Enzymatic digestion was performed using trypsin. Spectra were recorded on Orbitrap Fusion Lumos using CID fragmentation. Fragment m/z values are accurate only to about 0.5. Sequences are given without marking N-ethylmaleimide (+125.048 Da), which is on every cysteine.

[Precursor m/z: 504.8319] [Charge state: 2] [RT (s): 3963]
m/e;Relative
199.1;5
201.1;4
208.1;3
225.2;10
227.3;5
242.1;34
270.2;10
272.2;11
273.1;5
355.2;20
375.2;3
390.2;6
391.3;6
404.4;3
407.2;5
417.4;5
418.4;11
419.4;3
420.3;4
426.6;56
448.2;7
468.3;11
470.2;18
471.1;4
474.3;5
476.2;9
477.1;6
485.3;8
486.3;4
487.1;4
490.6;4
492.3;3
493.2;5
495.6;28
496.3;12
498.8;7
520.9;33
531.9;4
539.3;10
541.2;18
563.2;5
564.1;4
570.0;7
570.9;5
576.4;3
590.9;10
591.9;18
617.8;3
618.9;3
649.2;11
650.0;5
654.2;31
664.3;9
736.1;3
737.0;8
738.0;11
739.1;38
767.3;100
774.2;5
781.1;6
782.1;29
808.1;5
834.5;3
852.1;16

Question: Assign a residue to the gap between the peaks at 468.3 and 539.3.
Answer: A residue mass of 71.0, that of alanine (A), matches the observed gap of 71.0.

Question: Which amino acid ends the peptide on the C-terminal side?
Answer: R (arginine).

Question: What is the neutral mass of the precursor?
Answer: The expression (m/z − 1.00728) × 2 evaluates to 1007.649 Da.

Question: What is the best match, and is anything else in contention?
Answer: IQLLAPVVR
Chance of being right: 98%

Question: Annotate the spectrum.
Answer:
m/z 225.2: b(2)-NH3
m/z 242.1: b(2)
m/z 355.2: b(3)
m/z 468.3: b(4)
m/z 470.2: y(4)
m/z 471.1: y(4)+i
m/z 495.6: parent-H2O²⁺
m/z 539.3: b(5)
m/z 541.2: y(5)
m/z 654.2: y(6)
m/z 767.3: y(7)
m/z 834.5: b(8)

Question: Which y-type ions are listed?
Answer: y4, y5, y6 and y7.